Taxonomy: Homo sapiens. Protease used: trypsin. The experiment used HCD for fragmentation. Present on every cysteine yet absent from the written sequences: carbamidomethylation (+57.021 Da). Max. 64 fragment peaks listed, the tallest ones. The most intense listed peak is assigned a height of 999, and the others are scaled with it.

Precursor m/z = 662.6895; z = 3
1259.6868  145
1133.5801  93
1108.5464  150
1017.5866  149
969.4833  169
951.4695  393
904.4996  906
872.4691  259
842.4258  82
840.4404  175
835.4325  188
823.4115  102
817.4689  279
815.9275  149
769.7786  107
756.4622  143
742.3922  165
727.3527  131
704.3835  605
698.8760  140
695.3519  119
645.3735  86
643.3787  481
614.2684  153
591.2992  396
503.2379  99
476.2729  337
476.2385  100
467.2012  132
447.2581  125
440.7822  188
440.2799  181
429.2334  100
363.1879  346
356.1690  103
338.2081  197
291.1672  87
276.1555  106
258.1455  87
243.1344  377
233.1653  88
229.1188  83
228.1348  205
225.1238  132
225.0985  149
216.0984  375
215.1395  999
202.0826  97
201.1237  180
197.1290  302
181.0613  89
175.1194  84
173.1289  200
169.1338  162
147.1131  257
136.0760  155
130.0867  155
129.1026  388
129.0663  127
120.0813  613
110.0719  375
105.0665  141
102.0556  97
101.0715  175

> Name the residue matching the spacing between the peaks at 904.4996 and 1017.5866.
Gap 113.0870: leucine or isoleucine (L/I), residue mass 113.0841.

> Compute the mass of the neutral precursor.
Evaluating 3 × (m/z − 1.00728) gives 1985.047 Da.

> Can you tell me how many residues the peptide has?
Number of residues: 17.

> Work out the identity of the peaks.
| m/z | ion |
|---|---|
| 147.11 | y1 +K |
| 276.16 | y2 +E |
| 363.19 | y3 +S |
| 476.27 | y4 +L |
| 591.30 | y5 +D |
| 704.38 | y6 +L |
| 817.47 | y7 +I |
| 904.50 | y8 +S |
| 1017.59 | y9 +I |
| 1259.69 | y11 +NQ |
| 698.88 | y12^2 +H |
| 742.39 | y13^2 +S |
| 815.93 | y14^2 +F |
| 872.47 | y15^2 +L |
| 243.13 | b2 +EL |
| 969.48 | b8 |
| 129.10 | y1-18 |
| 130.09 | y1-17 |
| 258.15 | y2-18 |
| 225.12 | b2-18 |
| 338.21 | b3-18 |
| 823.41 | b7-18 |
| 951.47 | b8-18 |
| 476.24 | b8-18^2 |
| 102.06 | a1 |
| 215.14 | a2 |
| 173.13 | int. IS-28 |
| 201.12 | int. IS |
| 225.10 | int. SH |
| 229.12 | int. LD |
| 429.23 | int. SILD |
| 467.20 | int. SHNQ |
| 101.07 | immonium Q |
| 110.07 | immonium H |
| 120.08 | immonium F |

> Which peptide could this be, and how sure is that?
ELLFSHNQISILDLSEK (high)

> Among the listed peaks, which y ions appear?
y1, y2, y3, y4, y5, y6, y7, y8, y9, y11, y12, y13, y14 and y15.